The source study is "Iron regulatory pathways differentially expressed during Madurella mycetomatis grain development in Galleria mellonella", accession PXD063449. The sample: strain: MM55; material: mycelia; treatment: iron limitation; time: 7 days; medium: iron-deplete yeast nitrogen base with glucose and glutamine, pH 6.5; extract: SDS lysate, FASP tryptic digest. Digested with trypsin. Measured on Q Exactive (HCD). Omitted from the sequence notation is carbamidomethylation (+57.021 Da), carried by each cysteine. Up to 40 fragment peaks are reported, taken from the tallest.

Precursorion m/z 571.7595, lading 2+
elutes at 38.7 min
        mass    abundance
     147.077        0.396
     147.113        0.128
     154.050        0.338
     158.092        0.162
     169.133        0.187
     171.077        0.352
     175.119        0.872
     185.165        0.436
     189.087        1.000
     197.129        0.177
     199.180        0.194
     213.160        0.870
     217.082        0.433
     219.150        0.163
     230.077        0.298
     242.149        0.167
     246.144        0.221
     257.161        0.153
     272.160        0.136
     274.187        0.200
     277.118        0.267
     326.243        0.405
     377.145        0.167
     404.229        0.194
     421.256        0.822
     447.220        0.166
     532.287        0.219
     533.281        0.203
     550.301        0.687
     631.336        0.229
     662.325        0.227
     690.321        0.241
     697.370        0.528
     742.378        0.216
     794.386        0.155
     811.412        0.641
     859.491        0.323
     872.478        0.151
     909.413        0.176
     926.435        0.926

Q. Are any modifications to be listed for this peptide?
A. No, there is none to report.

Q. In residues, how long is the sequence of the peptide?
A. 9 residues in total.

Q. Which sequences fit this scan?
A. SEDNFEFVR, very high, 99%

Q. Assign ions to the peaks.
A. 189.09 is a2, 926.44 is y7, 175.12 is y1, 421.26 is y3, 550.30 is y4, 811.41 is y6, 697.37 is y5, 217.08 is b2, 230.08 is DN internal, 277.12 is FE internal, 532.29 is y4-18, 274.19 is y2, 404.23 is y3-17, 909.41 is y7-17, 377.15 is DNF internal, 158.09 is y1-17, 794.39 is y6-17, 257.16 is y2-17